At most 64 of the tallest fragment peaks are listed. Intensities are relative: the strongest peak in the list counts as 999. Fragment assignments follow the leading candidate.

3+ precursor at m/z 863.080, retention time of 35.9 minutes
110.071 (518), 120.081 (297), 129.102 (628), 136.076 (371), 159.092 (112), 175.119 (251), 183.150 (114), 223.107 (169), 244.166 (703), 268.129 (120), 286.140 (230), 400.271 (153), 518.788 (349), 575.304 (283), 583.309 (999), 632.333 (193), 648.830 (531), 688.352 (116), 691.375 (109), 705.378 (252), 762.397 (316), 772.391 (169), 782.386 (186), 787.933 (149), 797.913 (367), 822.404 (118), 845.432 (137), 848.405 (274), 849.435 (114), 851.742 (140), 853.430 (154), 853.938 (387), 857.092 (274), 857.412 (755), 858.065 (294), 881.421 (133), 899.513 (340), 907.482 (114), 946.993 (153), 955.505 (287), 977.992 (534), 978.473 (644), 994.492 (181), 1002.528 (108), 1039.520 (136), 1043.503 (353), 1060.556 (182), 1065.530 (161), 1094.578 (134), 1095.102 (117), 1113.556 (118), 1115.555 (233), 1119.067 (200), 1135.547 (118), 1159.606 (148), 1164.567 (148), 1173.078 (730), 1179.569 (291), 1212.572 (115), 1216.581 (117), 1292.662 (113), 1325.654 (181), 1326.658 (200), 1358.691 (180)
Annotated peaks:
175.119,y1
632.333,y6
1002.528,y9
575.304,y10^2+
688.352,y12^2+
977.992,y17^2+
1043.503,y18^2+
1358.691,y12-NH3
857.412,p-NH3^3+
120.081,immonium F
136.076,immonium Y
Best hit: NGC(+71.04)RMPAYFTPEFVRDEIASGR
P(correct): 35%
Alternative assignments: none of these (prob. 65%)

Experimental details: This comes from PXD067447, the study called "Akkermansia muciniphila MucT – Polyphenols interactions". Sample organism: Akkermansia muciniphila ATCC BAA-835. Experimental condition: strain: MucT (ATCC BAA-835); material: cells; medium: basal medium; treatment: vehicle control; time: 21 h. The protease used was trypsin. Spectra were recorded on Orbitrap Exploris 480 using HCD fragmentation.